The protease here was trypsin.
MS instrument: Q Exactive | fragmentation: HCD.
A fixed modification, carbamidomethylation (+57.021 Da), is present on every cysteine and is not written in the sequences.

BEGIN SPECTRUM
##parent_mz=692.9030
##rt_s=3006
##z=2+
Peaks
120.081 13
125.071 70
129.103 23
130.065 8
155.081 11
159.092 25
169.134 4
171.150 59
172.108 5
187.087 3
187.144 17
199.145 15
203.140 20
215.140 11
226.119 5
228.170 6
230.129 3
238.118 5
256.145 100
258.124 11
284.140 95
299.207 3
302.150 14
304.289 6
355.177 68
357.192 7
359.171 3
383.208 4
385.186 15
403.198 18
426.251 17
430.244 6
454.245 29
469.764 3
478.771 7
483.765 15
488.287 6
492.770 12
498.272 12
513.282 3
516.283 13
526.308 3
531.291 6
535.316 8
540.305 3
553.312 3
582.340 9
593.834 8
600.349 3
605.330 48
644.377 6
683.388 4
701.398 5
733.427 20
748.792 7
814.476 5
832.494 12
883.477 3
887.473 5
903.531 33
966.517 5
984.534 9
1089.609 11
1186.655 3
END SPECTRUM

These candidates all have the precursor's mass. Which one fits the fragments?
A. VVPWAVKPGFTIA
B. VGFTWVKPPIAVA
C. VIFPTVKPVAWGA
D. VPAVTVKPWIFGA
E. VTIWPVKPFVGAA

A.

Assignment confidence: very strong, 99%
Peak assignments: 203.140 is y2+ +IA | 605.330 is y6+ | 733.427 is y7+ +K | 832.494 is y8+ +V | 903.531 is y9+ +A | 1089.609 is y10+ +W | 1186.655 is y11+ +P | 593.834 is y11++ | 199.145 is b2+ +VV | 553.312 is b5+ +PWA | 814.476 is y8-H2O+ | 171.150 is a2+ | 299.207 is internal-AVK | 302.150 is internal-PGF | 355.177 is internal-PWA | 357.192 is internal-WAV | 383.208 is internal-VPW | 403.198 is internal-PGFT | 430.244 is internal-KPGF | 454.245 is internal-VPWA | 516.283 is internal-PGFTI | 582.340 is internal-PWAVK | 120.081 is imm(F) | 159.092 is imm(W)